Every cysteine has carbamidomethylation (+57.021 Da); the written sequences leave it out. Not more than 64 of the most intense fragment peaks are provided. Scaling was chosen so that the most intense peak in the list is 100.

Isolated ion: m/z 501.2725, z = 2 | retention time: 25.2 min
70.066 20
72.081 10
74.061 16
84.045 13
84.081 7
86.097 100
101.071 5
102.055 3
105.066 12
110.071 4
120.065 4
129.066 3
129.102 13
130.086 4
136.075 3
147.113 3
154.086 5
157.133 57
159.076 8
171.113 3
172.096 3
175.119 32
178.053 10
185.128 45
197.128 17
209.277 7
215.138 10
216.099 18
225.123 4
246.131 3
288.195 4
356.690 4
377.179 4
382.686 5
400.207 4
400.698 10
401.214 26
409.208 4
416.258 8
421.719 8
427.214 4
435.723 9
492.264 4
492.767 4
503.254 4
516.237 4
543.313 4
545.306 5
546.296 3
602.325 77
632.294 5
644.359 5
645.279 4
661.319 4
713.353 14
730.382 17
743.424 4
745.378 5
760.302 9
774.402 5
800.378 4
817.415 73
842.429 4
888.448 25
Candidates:
* LASQGEQLR - 0.99
Formula: C41H72N14O15; Theoretical neutral mass: 1000.5302 Da; Bonds covered: 7 of 8; Taxon: Amycolatopsis mediterranei; Observed mass: 1000.530 Da; Residues whose order the peaks leave open: Q7-L8
Interpreted peaks: imm(E-H2O) (84.05), imm(L/I) (86.10), imm(Q) (101.07), imm(E) (102.06), a2 (157.13), int AS (159.08), y1 (175.12), b2 (185.13), int SQ (216.10), y6-H2O²⁺ (356.69), y7-H2O²⁺ (400.21), y7-NH3²⁺ (400.70), y7²⁺ (409.21), y3 (416.26), y8-H2O²⁺ (435.72), p-H2O²⁺ (492.26), p-H2O²⁺ isotope (492.77), y4 (545.31), y5 (602.33), y6-NH3 (713.35), y6 (730.38), y7 (817.42), y8 (888.45)

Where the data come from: The biological source of the sample is Amycolatopsis mediterranei S699. Sample conditions: material: cells. The peptides come from proteins digested with trypsin. Instrument for these spectra: Q Exactive.